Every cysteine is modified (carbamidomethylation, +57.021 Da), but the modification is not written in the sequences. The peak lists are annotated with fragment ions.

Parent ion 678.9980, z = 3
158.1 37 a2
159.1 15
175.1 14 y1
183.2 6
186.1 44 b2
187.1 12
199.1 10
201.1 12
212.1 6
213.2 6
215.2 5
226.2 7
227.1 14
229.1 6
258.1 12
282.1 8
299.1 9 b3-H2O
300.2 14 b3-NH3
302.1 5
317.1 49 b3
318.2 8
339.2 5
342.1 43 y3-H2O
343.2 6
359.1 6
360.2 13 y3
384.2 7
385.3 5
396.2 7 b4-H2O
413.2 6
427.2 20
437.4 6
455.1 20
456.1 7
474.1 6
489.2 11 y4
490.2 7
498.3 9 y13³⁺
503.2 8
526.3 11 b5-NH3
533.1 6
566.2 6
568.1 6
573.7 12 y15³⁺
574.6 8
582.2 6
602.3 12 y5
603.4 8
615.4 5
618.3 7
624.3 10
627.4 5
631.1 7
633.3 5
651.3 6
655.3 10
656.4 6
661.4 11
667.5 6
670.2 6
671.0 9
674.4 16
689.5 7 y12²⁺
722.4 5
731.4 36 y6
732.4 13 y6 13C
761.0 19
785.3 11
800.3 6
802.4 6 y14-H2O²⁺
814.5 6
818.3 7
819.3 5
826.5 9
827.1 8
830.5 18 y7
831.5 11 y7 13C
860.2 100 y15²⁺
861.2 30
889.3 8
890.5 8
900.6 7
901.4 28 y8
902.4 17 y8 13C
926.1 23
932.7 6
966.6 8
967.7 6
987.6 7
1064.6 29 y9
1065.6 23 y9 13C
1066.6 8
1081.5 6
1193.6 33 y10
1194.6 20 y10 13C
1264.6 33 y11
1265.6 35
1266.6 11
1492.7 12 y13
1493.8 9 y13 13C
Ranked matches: {"NAMPEDIAEYAVEIEGKR": "99%"}
Monoisotopic mass: 2033.9728 Da; Precursor error: -0.3 ppm; Share of listed intensity explained: 52%; Bond coverage: 14 of 17; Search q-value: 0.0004; Protein: Titin (TTN, Q8WZ42); Location: 12295-12312; Taxon: Homo sapiens; Measured neutral mass: 2033.972 Da

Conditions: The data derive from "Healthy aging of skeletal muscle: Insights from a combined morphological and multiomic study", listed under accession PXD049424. The sample under study is from Homo sapiens. Recorded for this sample: material: skeletal muscle biopsy; clinical group: healthy (no neuromuscular disorder); extract: whole tissue protein lysate, tryptic digest. The digesting enzyme was trypsin. Acquired on Orbitrap Fusion Lumos with HCD. Fragment masses are of low resolution, good to about 0.5 m/z.